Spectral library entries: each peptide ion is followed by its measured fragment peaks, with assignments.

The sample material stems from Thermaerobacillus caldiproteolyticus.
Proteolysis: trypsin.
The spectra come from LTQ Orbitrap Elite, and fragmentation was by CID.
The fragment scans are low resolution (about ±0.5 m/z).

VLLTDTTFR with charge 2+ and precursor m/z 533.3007
185.10  22.6 a2
186.08  2.8
213.09  29.7 b2
214.06  2.6
281.18  4.1
322.24  2.2 y2
326.25  9.8 b3
327.18  1.7
399.48  1.5
409.30  3.4 b4-H2O
418.51  6.1
423.26  4.8 y3
427.35  25.0 b4
428.45  1.2 b4 iso1
475.26  2.7
483.83  2.9 y8^2
515.49  2.0
524.46  61.0
525.61  2.2
542.41  1.3 b5
639.36  18.2 y5
640.55  4.5 y5 iso1
643.46  1.4 b6
722.47  1.6
726.49  1.4 b7-H2O
740.39  53.9 y6
741.39  16.5 y6 iso1
744.49  1.8 b7
835.42  3.2 y7-H2O
836.53  2.6
853.51  100.0 y7
854.51  36.5 y7 iso1
855.37  2.3
966.55  2.8 y8
967.61  1.5 y8 iso1
Assignment confidence: 99%

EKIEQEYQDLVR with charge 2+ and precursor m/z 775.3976
239.95  6.1
244.17  4.5
292.05  3.4
310.10  15.0
325.10  9.5
353.09  52.8 b3-H2O
354.01  4.6 b3-H2O iso1
372.16  5.7
418.10  4.0
423.18  4.7
438.20  16.1
466.19  29.8
490.18  6.9
500.20  3.7 b4
501.16  5.7
502.31  3.5
526.27  4.8
527.32  3.4
529.27  4.0
531.24  4.7
608.27  4.0
610.30  7.5 b5-H2O
628.27  7.2 b5
629.35  8.0
646.26  4.0
657.30  3.5
659.37  7.6
660.60  12.7
665.66  7.7
675.23  3.4
707.46  4.9
710.65  6.2
717.78  6.0
722.58  14.3
729.25  4.5
730.42  4.6
731.51  5.8
734.49  7.4
739.34  5.6 b6-H2O
743.05  100.0
752.38  3.4
753.30  25.2
756.46  19.7
757.42  36.3 b6
758.38  12.8 b6 iso1
761.44  3.5
765.15  3.8
766.14  47.1 parent-H2O^2
793.57  3.4 y6
806.41  4.2
922.47  3.7 y7
934.52  5.0
960.50  3.5
1017.60  20.9
1018.62  11.6
1049.55  4.9
1050.58  5.7 y8
1130.70  8.1
1131.69  5.2
1176.60  5.2
1177.67  4.0
1179.61  5.1 y9
1258.71  4.0 b10-H2O
1292.69  3.8 y10
Assignment confidence: 99%

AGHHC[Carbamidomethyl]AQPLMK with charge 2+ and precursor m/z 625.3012
220.95  4.0
222.11  2.3
248.03  7.6
266.11  4.6 b3
278.14  4.7 y2
295.07  3.0
295.99  3.6
364.15  6.4
369.10  2.4
370.28  2.8
375.17  2.7 a4
382.28  2.7
391.18  11.4 y3
403.09  4.5
430.19  2.6
448.66  2.4
458.18  10.4
469.21  2.6
473.09  3.9
478.15  2.6
479.27  2.7
486.75  8.5 b9^2
488.29  19.9 y4
489.26  3.2 y4 iso1
492.91  11.6 y8^2
497.31  4.0
506.18  2.4
543.55  3.5
552.58  8.5
558.62  3.0
560.33  9.7
561.47  28.1 y9^2
563.08  4.4
565.29  2.7
567.58  3.2
572.70  7.1
582.38  2.7
589.38  6.3
590.23  2.2
591.44  2.8
593.12  2.6
594.51  2.9
598.54  3.1
599.40  2.6
602.15  2.6
603.28  3.1
606.31  12.0 a6
607.40  100.0
608.36  11.6
615.52  11.3
616.53  29.8
687.43  4.5 y6
745.42  2.3 b7-NH3
762.34  19.6 b7
763.33  6.8 b7 iso1
847.47  15.7 y7
848.46  5.9 y7 iso1
972.49  6.2 b9
973.62  2.9 b9 iso1
984.57  21.0 y8
985.57  8.7 y8 iso1
986.66  3.2
1103.57  5.4 b10
1104.70  2.3 b10 iso1
Assignment confidence: 99%

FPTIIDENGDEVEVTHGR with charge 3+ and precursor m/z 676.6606
328.11  4.9
369.19  8.9 y3
399.09  4.5
417.21  5.2
431.29  5.4
454.60  5.7
459.27  5.7 b4
470.24  24.7 y4
471.30  6.2 y4 iso1
502.23  4.9
531.38  6.6
554.44  5.0 b5-H2O
561.37  5.2
569.37  18.0 y5
570.33  7.3 y5 iso1
572.35  10.9 b5
573.41  5.2 b5 iso1
583.70  9.4
589.63  18.1
591.29  6.3
604.35  4.8
606.80  6.3 y11^2
612.46  7.9
627.94  41.6 y17^3
633.56  5.4
644.17  4.4
645.25  8.5
647.63  6.8
648.95  4.8
654.47  9.2
658.53  11.6
659.38  13.7 a6
660.45  5.8
662.62  12.4 y12-H2O^2
665.52  4.9
667.31  11.4
668.09  21.7
698.46  24.6 y6
699.44  7.1 y6 iso1
720.44  7.0
721.45  4.6
729.40  42.4
777.54  5.0
785.68  100.0 y14^2
786.77  12.3
797.61  11.2 y7
833.51  8.7
838.58  5.3
839.62  5.8
842.21  27.0 y15^2
883.58  7.2
892.90  53.3 y16^2
897.52  5.8
898.46  6.0
899.47  4.8
938.60  4.9
941.57  6.2
962.61  6.6
971.46  5.9
1027.74  5.3
1102.48  6.5 b10
1126.66  6.9
1231.65  8.0 b11
1232.70  7.0 b11 iso1
Assignment confidence: 99%